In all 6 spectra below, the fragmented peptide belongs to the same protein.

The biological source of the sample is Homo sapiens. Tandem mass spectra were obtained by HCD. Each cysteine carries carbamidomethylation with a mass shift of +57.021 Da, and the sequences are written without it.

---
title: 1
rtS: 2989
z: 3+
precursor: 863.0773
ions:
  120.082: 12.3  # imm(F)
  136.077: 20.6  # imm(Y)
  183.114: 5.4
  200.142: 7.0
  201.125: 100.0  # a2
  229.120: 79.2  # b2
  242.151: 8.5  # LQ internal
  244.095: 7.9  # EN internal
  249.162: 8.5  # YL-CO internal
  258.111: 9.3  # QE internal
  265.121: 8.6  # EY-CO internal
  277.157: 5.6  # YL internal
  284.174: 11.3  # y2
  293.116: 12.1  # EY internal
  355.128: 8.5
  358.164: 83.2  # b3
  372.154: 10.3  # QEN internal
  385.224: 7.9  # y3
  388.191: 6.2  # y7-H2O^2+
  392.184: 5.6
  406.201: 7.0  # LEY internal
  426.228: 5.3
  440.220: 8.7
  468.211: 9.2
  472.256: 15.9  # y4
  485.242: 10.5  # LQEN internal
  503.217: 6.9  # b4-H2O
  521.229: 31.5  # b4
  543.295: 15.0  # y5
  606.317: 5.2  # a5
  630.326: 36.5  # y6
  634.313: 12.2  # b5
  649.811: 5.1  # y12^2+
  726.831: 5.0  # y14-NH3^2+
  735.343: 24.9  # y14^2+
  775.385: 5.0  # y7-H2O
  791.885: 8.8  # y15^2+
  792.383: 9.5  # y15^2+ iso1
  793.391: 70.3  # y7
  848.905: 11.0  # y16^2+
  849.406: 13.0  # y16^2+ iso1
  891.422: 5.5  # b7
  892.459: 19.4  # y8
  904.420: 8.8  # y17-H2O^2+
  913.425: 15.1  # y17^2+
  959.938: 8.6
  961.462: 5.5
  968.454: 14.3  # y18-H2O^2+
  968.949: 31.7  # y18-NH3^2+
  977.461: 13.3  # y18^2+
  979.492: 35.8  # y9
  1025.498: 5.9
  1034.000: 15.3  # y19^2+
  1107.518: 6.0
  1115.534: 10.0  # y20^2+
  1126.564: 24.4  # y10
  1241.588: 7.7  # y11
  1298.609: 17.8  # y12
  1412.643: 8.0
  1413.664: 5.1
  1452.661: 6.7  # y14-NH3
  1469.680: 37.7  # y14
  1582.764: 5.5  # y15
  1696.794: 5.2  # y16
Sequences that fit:
1) DLEYLQENIGNGDFSVYSASTHK (0.99)

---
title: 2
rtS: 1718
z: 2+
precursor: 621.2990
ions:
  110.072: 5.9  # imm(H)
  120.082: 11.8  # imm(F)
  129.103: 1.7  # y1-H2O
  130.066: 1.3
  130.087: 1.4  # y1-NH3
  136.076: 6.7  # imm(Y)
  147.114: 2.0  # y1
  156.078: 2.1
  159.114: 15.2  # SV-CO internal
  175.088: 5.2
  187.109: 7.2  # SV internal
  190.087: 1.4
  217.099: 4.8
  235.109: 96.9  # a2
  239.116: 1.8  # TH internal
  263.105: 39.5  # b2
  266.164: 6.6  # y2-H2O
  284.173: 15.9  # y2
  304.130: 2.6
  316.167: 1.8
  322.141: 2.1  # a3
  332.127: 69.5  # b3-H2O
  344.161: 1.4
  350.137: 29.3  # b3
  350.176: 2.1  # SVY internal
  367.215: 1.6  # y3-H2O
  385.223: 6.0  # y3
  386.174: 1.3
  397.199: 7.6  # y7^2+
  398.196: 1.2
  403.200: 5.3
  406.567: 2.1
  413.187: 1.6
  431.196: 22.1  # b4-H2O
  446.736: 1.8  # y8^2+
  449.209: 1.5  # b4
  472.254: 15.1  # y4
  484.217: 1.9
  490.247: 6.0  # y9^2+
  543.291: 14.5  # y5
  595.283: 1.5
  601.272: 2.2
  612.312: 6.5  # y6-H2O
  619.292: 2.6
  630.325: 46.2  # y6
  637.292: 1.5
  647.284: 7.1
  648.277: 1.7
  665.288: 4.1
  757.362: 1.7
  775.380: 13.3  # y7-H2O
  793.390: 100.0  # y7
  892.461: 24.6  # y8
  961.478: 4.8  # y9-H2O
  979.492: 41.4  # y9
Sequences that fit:
1) DFSVYSASTHK (0.99)

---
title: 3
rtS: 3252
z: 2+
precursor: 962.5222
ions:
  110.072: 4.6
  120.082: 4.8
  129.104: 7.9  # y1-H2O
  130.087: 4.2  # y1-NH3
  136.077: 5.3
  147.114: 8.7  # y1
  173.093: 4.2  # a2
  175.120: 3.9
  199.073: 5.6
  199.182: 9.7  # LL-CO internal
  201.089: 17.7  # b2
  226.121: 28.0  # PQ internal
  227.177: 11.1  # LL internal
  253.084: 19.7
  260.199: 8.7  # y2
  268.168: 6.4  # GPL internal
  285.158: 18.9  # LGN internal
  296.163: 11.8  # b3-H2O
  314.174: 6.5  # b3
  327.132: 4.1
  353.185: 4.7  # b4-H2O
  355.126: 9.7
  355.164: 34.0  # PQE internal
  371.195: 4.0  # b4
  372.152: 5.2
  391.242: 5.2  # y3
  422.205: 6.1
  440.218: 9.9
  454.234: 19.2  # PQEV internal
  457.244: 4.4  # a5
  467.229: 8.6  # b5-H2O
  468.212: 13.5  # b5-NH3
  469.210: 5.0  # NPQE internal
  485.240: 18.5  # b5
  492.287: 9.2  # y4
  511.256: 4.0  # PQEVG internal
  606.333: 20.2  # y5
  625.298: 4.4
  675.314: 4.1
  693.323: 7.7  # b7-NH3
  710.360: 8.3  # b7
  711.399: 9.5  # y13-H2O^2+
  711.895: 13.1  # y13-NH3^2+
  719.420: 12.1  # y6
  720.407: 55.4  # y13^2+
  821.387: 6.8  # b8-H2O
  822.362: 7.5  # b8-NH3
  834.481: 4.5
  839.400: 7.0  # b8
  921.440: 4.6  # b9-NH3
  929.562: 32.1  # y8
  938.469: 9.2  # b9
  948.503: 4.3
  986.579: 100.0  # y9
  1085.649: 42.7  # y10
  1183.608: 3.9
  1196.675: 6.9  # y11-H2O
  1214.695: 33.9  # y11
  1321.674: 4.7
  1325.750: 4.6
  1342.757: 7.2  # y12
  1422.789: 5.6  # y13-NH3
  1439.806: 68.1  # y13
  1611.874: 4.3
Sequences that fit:
1) EALGNPQEVGPLLNTMIK (0.99)

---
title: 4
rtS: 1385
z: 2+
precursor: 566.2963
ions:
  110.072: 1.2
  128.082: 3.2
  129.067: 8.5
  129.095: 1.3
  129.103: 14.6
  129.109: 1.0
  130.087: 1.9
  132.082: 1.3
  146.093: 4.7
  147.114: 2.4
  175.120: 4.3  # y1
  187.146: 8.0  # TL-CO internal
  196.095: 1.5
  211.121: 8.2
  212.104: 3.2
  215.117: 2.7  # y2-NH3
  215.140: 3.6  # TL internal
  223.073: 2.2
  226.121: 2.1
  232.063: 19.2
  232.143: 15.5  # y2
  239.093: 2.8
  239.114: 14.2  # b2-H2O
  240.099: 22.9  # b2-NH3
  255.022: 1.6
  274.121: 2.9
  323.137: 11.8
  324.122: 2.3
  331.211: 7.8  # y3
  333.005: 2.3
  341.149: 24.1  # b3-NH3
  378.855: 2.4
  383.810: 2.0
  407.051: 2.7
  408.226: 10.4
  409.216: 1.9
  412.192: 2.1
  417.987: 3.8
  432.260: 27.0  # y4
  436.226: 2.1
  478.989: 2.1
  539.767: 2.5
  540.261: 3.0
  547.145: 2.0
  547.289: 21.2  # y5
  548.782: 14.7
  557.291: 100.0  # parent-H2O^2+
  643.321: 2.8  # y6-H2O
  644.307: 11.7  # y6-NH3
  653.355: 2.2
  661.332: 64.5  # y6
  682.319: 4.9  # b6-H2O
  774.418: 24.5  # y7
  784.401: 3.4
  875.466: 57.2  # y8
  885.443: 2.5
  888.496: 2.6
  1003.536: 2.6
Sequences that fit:
1) QQTLNDTVGR (0.99)

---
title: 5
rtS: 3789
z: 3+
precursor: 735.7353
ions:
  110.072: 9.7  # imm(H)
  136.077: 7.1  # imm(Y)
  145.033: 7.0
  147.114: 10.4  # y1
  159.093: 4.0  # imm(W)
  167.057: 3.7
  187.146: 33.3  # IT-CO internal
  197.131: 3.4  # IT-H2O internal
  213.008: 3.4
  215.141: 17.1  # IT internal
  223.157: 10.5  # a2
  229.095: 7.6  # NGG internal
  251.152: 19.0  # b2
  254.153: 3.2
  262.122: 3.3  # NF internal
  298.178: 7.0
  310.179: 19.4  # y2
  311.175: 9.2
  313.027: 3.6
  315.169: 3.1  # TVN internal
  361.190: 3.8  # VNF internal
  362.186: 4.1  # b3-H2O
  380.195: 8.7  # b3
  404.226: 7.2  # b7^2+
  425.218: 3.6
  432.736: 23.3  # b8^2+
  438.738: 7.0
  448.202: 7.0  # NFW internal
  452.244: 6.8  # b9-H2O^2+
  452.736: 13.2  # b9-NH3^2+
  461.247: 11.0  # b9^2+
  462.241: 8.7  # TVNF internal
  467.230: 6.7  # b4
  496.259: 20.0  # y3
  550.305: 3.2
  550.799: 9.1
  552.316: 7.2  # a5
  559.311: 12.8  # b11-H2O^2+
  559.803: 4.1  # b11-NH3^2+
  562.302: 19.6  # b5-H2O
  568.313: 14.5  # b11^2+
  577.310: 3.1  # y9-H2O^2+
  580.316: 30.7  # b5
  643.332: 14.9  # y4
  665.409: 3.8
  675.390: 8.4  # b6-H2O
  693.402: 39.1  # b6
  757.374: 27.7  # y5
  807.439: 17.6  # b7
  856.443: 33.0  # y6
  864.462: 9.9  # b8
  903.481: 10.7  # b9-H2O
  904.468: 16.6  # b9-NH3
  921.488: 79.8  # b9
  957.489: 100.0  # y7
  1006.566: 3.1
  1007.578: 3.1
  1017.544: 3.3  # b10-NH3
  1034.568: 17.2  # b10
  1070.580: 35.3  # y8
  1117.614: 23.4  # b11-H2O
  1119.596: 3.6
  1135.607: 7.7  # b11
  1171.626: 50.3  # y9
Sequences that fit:
1) HIESLLNGGITITVNFWYK (0.99)

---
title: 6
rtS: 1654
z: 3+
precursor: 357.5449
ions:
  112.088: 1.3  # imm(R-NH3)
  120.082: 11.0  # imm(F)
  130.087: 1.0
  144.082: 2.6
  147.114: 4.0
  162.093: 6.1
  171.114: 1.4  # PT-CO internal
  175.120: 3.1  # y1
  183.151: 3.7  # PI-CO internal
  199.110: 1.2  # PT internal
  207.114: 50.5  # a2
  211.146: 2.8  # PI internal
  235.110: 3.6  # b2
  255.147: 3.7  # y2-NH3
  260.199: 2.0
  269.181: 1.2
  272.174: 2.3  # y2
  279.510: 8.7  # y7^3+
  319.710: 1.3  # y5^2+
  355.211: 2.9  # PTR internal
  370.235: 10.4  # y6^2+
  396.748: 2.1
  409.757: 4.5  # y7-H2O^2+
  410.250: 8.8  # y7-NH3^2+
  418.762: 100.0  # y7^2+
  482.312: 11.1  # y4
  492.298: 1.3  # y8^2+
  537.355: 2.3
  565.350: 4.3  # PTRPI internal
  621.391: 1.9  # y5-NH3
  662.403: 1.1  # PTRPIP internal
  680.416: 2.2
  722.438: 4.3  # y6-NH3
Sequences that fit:
1) SFPTRPIPR (0.99)

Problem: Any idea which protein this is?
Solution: Hypoxia-inducible factor 1-alpha inhibitor (HIF1AN, Q9NWT6).

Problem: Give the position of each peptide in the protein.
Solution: SFPTRPIPR (36-44), DLEYLQENIGNGDFSVYSASTHK (77-99), DFSVYSASTHK (89-99), QQTLNDTVGR (147-156), HIESLLNGGITITVNFWYK (280-298), EALGNPQEVGPLLNTMIK (328-345).

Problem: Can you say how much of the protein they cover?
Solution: 23% coverage, from 79 of 349 residues.